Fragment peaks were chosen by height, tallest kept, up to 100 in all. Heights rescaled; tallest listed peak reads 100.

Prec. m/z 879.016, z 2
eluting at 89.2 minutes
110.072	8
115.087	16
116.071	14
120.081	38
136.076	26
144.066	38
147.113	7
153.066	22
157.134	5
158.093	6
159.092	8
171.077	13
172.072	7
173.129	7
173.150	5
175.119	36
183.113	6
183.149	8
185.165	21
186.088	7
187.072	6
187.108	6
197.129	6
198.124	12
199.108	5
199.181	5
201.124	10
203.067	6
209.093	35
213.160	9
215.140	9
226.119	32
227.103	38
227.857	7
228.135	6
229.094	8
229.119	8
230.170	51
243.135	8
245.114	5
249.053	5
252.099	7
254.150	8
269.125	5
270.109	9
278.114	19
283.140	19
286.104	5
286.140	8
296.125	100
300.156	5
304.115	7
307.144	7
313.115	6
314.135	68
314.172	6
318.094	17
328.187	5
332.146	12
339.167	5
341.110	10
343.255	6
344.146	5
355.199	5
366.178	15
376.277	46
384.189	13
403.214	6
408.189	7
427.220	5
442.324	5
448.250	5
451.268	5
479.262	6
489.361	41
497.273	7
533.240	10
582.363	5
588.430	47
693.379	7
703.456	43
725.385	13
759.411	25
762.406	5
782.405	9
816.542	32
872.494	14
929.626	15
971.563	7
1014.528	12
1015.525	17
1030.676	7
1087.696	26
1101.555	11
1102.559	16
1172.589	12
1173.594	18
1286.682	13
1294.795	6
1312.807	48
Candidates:
  [Acetyl]-TTSIPQGTLLDVLK[TMT6plex] | 99%
Modifications: acetylation on the N-terminus and a TMT 6/10/11-plex tag on K14; Molecular formula: C76[13C]4H138N17[15N]O25; Theoretical neutral mass: 1756.0185 Da; Matched intensity: 39%; Bond coverage: 12 of 13; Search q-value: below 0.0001; Measured neutral mass: 1756.017 Da
Fragment assignments:
ion	m/z
a1	116.07
b1	144.07
b2-H2O	227.10
intact tag	230.17
b2	245.11
internal PQG	283.14
b3-H2O	314.14
internal LDV	328.19
b3	332.15
y1	376.28
internal PQGT	384.19
b4-H2O	427.22
y2	489.36
internal PQGTL	497.27
y3	588.43
y4	703.46
y5	816.54
y6	929.63
y7	1030.68
y8	1087.70
y10-H2O	1294.80
y10	1312.81

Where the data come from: The sample was sourced from Drosophila melanogaster. Experimental condition: extract: iPOND streptavidin pull-down of EdU-labelled nascent chromatin; multiplexed conditions: EdU pulse and thymidine chase replicates. The proteins underwent trypsin digestion. Spectra were acquired by HCD fragmentation.